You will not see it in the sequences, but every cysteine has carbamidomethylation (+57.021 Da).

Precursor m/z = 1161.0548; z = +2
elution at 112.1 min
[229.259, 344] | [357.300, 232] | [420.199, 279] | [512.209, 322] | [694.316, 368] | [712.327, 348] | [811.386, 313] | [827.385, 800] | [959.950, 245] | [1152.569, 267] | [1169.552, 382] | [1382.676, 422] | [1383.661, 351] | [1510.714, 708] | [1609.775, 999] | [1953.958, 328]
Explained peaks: 420.199 (y4), 827.385 (y7), 1169.552 (y10), 1382.676 (y12), 1510.714 (y13), 1609.775 (y14), 1953.958 (y18), 512.209 (b5), 712.327 (b7), 811.386 (b8), 1152.569 (b11), 694.316 (b7-18)
Possible peptides:
1. TEHGSTVVQNVNIDMIYGGMR | 0.90
Formula: C97H157N29O33S2; Monoisotopic mass: 2320.0940 Da; Precursor error: +0.5 ppm; Share of listed intensity explained: 83%; Cleavages seen: 8 of 20; Protein match: Probable citrate synthase, mitochondrial (cts-1, P34575); Observed mass: 2320.095 Da

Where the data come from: Sample species: Caenorhabditis elegans. Conditions of this sample: material: whole animals, neuronal proteins labelled by TurboID; genotype: pan-neuronal pkc-1(A160E) gain of function; pan-neuronal TurboID; time: young adult; extract: streptavidin-enriched proteins, total peptides. Digestion enzyme: trypsin. Data were collected with HCD fragmentation on Q Exactive HF.